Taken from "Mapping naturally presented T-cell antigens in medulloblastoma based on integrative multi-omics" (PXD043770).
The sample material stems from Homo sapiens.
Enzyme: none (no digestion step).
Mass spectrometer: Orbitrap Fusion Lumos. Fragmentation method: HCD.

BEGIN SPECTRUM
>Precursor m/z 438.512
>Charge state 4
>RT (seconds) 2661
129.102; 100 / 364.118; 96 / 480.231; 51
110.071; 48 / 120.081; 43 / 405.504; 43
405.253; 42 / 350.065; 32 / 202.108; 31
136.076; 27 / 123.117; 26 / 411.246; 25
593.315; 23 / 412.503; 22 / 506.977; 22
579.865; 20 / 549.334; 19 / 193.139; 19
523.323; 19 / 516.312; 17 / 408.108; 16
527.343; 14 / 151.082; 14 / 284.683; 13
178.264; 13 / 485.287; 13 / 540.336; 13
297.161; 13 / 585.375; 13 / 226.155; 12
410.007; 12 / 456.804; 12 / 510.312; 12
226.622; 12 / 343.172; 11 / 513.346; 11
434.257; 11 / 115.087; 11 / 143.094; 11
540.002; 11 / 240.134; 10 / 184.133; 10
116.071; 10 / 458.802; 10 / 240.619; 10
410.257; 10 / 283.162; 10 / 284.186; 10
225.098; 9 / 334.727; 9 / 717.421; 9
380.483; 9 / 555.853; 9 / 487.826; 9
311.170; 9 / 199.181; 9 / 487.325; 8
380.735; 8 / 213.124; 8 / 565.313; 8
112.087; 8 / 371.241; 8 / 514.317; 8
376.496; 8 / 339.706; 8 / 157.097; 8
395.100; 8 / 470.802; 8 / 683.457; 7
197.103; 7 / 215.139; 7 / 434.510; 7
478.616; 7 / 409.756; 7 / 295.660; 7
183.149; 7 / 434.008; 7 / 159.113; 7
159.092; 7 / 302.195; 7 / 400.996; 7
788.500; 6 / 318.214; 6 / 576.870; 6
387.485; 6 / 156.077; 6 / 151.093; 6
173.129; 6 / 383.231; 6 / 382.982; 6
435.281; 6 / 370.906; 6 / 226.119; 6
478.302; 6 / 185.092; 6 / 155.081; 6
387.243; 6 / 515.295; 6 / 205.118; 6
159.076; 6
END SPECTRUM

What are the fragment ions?
205.118  y2 +VS
788.500  y7
458.802  y8^2+ +K
523.323  y9^2+ +E
579.865  y10^2+ +I
409.756  y14^4+
343.172  b3 +DAR
480.231  b4 +H
240.619  b4^2+
593.315  b5 +L
297.161  b5^2+
717.421  b12^2+
478.616  b12^3+
516.312  b13^3+ +I
549.334  b14^3+ +V
215.139  y4-NH3^2+
585.375  y5-NH3
683.457  y6-H2O
514.317  y9-H2O^2+
159.076  a2
434.008  precursor-H2O^4+
434.257  precursor-NH3^4+
110.071  immonium H
112.087  immonium R-NH3
410.007  y14^4+ isotope
410.257  y14^4+ 2nd isotope
434.510  precursor-NH3^4+ isotope

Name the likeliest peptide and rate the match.
DARHLIEKSVRKIVS
Conf.: confident
Alternatives: -